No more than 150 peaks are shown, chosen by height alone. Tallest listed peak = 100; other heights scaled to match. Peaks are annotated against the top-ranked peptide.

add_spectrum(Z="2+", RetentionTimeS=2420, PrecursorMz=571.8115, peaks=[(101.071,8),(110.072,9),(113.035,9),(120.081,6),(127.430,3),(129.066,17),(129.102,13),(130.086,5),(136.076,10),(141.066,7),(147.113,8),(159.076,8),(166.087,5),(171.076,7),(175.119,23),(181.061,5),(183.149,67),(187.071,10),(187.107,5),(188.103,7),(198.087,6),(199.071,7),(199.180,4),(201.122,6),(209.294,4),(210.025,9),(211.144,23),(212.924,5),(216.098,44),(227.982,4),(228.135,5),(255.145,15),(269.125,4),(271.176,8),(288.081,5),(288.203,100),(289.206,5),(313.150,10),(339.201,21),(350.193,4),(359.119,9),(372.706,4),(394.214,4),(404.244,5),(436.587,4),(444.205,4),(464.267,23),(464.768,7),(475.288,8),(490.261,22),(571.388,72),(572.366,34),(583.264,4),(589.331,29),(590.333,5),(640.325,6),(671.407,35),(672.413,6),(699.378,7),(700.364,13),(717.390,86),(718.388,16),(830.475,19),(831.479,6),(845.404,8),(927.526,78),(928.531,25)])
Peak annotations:
  175.12 y1 +R
  288.20 y2 +I
  490.26 y4 +SD
  589.33 y5 +V
  717.39 y6 +Q
  830.48 y7 +I
  927.53 y8 +P
  464.27 y8^2
  216.10 b2 +TN
  313.15 b3 +P
  271.18 y2-NH3
  699.38 y6-H2O
  700.36 y6-NH3
  350.19 y6-H2O^2
  198.09 b2-H2O
  199.07 b2-NH3
  188.10 a2
  183.15 internal PI-CO
  187.11 internal VS
  211.14 internal PI
  228.14 internal QV
  339.20 internal PIQ
  640.33 internal PIQVSD
  101.07 Q immonium
  289.21 y2+i
  464.77 y8^2+i
  590.33 y5+i
  718.39 y6+i
  831.48 y7+i
  928.53 y8+i
Putative peptide: TNPIQVSDIR, probability 99%
Formula: C48H83N15O17
Theoretical neutral mass: 1141.6091 Da
Precursor mass error: -0.6 ppm
Cleavages seen: 7 of 9
Residues whose order the peaks leave open: T1-N2, S7-D8

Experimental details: Organisms in this study: Mus musculus and Rattus norvegicus. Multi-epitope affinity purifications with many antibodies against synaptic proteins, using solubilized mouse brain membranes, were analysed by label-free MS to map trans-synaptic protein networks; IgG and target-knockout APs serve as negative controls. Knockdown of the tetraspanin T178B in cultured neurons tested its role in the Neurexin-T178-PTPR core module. Conditions of this sample: genotype: T178B knockdown (shRNA); treatment: affinity purification with anti-PTPRS; method: Q Exactive HF-X, HCD top25. The digestion used trypsin.